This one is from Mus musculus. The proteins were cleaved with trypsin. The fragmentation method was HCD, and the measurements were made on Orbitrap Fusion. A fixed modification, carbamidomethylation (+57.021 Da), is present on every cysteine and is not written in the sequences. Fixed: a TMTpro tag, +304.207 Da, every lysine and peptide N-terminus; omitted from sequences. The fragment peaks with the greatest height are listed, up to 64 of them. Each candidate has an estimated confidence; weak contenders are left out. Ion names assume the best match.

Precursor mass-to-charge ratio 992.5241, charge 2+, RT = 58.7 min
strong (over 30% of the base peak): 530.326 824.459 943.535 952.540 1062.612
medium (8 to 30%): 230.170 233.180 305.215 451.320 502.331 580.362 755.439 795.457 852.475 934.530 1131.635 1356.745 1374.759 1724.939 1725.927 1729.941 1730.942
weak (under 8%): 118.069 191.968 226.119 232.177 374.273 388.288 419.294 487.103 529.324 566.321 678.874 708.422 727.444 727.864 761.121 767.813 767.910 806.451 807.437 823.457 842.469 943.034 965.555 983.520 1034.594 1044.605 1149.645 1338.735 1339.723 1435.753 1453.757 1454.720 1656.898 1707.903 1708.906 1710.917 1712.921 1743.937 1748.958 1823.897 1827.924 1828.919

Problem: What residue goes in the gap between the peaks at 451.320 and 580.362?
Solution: The gap amounts to 129.042; the matching residue is glutamate (E) at residue mass 129.043.

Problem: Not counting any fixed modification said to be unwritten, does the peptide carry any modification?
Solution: Yes, phosphorylation on S5.

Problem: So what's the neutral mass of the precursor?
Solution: Applying (m/z − 1.00728) × 2 yields 1983.034 Da.

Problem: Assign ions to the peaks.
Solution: [(451.320, "y1+ +K"), (580.362, "y2+ +E"), (708.422, "y3+ +Q"), (795.457, "y4+ +S"), (852.475, "y5+ +G"), (965.555, "y6+ +L"), (1062.612, "y7+ +P"), (1454.720, "y10+ +PQS(+79.97)"), (727.864, "y10++"), (530.326, "b2+ +PQ"), (755.439, "b4+ +PQ"), (1044.605, "y7-H2O+"), (1131.635, "y8-H3PO4+"), (566.321, "y8-H3PO4++"), (1356.745, "y10-H3PO4+"), (678.874, "y10-H3PO4++"), (824.459, "b5-H3PO4+"), (1034.594, "b7-H3PO4+"), (1435.753, "b11-H3PO4+"), (374.273, "a1+"), (502.331, "a2+"), (727.444, "a4+"), (943.535, "precursor-H3PO4++"), (983.520, "precursor-H2O++"), (226.119, "internal QP"), (305.215, "intact tag")]

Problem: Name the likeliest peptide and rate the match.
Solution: PQPQS(+79.97)PLGSQEK (confidence 99%)